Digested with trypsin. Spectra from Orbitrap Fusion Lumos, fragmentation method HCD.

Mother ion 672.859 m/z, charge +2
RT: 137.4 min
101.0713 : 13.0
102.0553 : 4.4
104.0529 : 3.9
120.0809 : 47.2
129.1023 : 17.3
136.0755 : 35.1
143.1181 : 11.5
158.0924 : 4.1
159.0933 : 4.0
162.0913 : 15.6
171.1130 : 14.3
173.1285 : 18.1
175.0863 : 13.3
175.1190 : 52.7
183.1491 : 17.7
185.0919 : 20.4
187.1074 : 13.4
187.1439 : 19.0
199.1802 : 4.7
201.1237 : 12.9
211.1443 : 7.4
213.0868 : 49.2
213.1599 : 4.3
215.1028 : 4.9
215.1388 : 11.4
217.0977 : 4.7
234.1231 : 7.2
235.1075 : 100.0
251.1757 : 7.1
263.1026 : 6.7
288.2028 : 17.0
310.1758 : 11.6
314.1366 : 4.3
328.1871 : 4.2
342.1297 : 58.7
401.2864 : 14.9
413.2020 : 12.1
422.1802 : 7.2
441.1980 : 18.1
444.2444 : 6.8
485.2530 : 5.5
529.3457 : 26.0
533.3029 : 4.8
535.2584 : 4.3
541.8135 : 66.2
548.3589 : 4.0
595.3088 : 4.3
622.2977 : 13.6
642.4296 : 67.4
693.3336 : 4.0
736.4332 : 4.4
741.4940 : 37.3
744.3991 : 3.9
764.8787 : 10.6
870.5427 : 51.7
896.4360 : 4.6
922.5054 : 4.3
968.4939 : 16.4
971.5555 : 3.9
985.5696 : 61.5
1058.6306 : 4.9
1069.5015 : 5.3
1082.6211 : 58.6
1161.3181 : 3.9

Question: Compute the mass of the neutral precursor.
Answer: The m/z less the proton mass (1.00728), all multiplied by 2, is 1343.703 Da.

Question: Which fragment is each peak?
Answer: {"175.1190": "y1 +R", "288.2028": "y2 +I", "401.2864": "y3 +L", "529.3457": "y4 +Q", "642.4296": "y5 +L", "741.4940": "y6 +V", "870.5427": "y7 +E", "985.5696": "y8 +D", "1082.6211": "y9 +P", "541.8135": "y9 2+", "263.1026": "b2 +DF", "158.0924": "y1-NH3", "533.3029": "y9-NH3 2+", "235.1075": "a2", "185.0919": "PD-CO internal", "213.0868": "PD internal", "213.1599": "VL internal", "342.1297": "PDE internal", "441.1980": "PDEV internal", "101.0713": "immonium Q", "102.0553": "immonium E", "120.0809": "immonium F"}

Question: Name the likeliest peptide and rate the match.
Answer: DFPDEVLQLIR (confident)